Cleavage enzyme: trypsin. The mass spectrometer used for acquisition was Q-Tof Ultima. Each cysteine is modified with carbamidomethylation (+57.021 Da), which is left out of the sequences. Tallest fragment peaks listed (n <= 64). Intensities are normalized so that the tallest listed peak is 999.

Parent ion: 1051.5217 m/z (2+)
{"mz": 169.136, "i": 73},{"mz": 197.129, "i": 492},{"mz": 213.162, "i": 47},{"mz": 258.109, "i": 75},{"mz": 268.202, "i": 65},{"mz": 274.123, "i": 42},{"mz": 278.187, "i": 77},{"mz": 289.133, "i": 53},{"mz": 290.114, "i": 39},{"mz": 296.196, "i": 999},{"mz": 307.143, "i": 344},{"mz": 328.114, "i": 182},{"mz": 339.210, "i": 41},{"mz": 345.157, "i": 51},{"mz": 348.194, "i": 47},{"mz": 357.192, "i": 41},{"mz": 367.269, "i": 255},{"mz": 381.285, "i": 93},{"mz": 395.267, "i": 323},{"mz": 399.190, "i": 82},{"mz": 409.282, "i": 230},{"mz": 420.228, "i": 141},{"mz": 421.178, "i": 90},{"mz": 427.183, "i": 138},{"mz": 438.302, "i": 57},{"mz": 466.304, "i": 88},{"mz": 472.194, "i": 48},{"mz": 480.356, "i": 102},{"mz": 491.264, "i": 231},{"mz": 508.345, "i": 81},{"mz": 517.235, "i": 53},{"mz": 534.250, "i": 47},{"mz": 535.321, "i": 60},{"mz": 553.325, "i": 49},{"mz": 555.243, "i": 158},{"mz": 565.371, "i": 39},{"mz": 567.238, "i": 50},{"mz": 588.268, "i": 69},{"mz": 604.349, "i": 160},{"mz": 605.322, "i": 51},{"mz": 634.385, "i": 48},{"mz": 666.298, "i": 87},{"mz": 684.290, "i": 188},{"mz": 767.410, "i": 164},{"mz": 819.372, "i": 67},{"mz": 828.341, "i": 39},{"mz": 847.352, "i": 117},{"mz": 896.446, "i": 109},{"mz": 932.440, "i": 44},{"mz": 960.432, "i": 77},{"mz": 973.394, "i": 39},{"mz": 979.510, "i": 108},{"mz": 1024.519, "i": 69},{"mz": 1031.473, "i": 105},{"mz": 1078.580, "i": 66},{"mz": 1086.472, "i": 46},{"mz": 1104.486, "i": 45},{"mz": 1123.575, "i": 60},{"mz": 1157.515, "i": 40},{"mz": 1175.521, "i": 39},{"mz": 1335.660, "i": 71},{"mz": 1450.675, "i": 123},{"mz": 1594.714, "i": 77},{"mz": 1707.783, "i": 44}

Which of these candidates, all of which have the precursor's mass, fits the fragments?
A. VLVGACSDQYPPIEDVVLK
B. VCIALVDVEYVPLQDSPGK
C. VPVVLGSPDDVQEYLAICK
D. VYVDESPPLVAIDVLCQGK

C, which is VPVVLGSPDDVQEYLAICK. How many b and y ions match? 1 for A, 0 for B, 19 for C and 2 for D.

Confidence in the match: 0.99
What each peak is:
y2 +CK 307.143
y3 +I 420.228
y4 +A 491.264
y5 +L 604.349
y6 +Y 767.410
y7 +E 896.446
y8 +Q 1024.519
y9 +V 1123.575
y12 +PDD 1450.675
y14 +GS 1594.714
y15 +L 1707.783
b2 +VP 197.129
b3 +V 296.196
b4 +V 395.267
b5 +L 508.345
b6 +G 565.371
b10 979.510
b11 +V 1078.580
b13 +QE 1335.660
y2-H2O 289.133
y2-NH3 290.114
b3-H2O 278.187
b7-H2O 634.385
a2 169.136
a3 268.202
a4 367.269
a5 480.356
internal VL 213.162
internal QE 258.109
internal IC 274.123
internal PDD 328.114
internal AIC 345.157
internal YLA 348.194
internal PVVL 409.282
internal QEY 421.178
internal PDDV 427.183
internal PVVLG 466.304
internal QEYL 534.250
internal PDDVQ 555.243
internal PDDVQE 684.290